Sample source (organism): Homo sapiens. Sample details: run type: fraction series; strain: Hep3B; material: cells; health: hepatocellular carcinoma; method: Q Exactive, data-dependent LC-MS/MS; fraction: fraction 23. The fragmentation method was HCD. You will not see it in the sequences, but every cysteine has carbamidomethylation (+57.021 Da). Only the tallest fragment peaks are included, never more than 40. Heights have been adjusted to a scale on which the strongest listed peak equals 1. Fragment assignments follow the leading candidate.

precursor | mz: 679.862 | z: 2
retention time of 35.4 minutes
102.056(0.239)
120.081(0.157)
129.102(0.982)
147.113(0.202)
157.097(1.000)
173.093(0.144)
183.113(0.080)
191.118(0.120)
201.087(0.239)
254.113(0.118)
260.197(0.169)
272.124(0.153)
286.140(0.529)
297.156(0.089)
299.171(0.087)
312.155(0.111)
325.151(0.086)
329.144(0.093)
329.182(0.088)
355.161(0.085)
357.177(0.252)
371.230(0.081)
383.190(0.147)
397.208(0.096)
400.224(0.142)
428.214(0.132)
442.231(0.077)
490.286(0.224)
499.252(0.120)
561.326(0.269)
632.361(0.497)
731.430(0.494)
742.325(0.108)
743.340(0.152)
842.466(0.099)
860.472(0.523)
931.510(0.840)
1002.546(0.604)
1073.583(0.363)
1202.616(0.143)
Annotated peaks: {"b2": 157.097, "a2": 129.102, "y9": 931.510, "y10": 1002.546, "b3": 286.140, "y8": 860.472, "y6": 632.361, "y7": 731.430, "y11": 1073.583, "y5": 561.326, "b4": 357.177, "internal EA": 201.087, "immonium E": 102.056, "y4": 490.286, "y1": 147.113, "y2": 260.197, "internal EAA": 272.124, "internal AT": 173.093, "y12": 1202.616, "b5": 428.214, "b6": 499.252, "internal EAA-H2O": 254.113, "y8-H2O": 842.466, "a4": 329.182, "y3-H2O": 371.230}
Call: GVEAAAEVAATEIK (very strong, 99%)
Calculated monoisotopic mass: 1357.7089 Da
Intensity explained: 84%
Bond coverage: 11 of 13
Order not fixed by the main ion series: G1-V2, T11-E12